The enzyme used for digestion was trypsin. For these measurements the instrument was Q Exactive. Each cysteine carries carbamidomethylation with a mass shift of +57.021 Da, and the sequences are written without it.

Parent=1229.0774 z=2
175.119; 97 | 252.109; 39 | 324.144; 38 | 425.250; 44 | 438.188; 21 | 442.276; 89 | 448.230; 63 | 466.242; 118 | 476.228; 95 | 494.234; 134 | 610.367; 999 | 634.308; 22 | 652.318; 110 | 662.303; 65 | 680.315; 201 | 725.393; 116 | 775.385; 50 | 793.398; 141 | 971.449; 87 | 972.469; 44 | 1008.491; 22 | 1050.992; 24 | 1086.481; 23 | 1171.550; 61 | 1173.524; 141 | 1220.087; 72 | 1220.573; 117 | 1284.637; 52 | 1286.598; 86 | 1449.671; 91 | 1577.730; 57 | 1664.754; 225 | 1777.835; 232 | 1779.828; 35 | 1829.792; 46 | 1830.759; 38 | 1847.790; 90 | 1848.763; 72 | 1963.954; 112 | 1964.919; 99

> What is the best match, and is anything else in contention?
ELNHWLSQYISDMDDPAPAVR, 0.99

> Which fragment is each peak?
610.367 -> y6 | 1777.835 -> y16 | 1664.754 -> y15 | 680.315 -> b5 | 1173.524 -> y11 | 793.398 -> b6 | 494.234 -> b4 | 466.242 -> a4 | 1220.573 -> parent-NH3 2+ | 725.393 -> y7 | 652.318 -> a5 | 175.119 -> y1 | 476.228 -> b4-H2O | 1449.671 -> y13 | 1847.790 -> b15 | 442.276 -> y4 | 971.449 -> y9 | 1286.598 -> y12 | 1220.087 -> parent-H2O 2+ | 662.303 -> b5-H2O | 1171.550 -> b9 | 1577.730 -> y14 | 1284.637 -> b10 | 775.385 -> b6-H2O | 1829.792 -> b15-H2O | 425.250 -> y4-NH3 | 252.109 -> internal NH | 324.144 -> internal HW | 1830.759 -> b15-NH3 | 1050.992 -> y18 2+ | 1086.481 -> y10 | 634.308 -> b10-NH3 2+ | 1008.491 -> b8 | 438.188 -> internal NHW